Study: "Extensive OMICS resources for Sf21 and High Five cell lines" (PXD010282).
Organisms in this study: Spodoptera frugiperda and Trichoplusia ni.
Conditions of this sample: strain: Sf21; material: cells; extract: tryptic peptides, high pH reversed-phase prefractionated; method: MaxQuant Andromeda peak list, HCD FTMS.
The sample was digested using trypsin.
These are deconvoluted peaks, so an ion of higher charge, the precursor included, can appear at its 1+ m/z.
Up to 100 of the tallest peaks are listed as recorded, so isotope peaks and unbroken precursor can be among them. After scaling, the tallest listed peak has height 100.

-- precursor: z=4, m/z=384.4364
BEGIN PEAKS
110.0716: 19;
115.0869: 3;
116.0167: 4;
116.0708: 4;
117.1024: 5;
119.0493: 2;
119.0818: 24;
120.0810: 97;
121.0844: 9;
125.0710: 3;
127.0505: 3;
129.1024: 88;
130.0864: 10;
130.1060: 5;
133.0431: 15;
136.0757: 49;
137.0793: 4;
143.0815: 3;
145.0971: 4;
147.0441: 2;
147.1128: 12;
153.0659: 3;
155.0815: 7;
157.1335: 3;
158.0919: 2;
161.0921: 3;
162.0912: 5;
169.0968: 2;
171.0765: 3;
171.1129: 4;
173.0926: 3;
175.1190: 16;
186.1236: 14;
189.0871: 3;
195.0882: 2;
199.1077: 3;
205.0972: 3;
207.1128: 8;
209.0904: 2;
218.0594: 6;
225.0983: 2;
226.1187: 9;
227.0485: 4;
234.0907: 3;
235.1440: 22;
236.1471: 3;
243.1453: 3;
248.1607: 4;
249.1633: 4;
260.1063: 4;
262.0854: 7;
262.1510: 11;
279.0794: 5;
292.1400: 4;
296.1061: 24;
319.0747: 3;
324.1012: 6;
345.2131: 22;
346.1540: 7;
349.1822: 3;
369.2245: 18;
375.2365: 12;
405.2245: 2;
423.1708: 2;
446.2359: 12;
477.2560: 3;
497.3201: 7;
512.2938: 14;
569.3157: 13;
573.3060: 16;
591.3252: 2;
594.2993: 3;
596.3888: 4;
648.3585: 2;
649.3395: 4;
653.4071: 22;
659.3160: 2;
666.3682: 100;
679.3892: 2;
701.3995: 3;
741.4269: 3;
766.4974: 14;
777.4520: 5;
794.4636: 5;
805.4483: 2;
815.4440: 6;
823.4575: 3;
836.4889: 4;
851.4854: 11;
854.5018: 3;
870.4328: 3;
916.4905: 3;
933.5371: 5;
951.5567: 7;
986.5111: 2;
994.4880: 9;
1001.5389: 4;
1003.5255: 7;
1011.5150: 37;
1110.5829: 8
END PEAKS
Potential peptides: {"TC[Carbamidomethyl]YVC[Carbamidomethyl]GKPGHISR": "confident, 99%"}
Mods: carbamidomethylation on C2 and carbamidomethylation on C5 | Molecular formula: C64H103N21O19S2 | Precursor error: -1.0 ppm | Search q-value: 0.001 | Observed mass: 1533.716 Da | Stretches of unproven order: T1-C2
Peaks accounted for:
m/z 110.0716: imm H
m/z 133.0431: imm C(cam)
m/z 136.0757: imm Y
m/z 137.0793: imm Y 13C
m/z 158.0919: y(1)-NH3
m/z 175.1190: y(1)
m/z 234.0907: a(2)
m/z 262.0854: b(2)
m/z 262.1510: y(2)
m/z 292.1400: internal PGH
m/z 346.1540: internal C[Carbamidomethyl]GK
m/z 375.2365: y(3)
m/z 405.2245: internal PGHI
m/z 423.1708: internal C[Carbamidomethyl]YV
m/z 512.2938: y(4)
m/z 569.3157: y(5)
m/z 648.3585: y(6)-H2O
m/z 649.3395: y(6)-NH3
m/z 666.3682: y(6)
m/z 794.4636: y(7)
m/z 851.4854: y(8)
m/z 994.4880: y(9)-NH3
m/z 1011.5150: y(9)
m/z 1110.5829: y(10)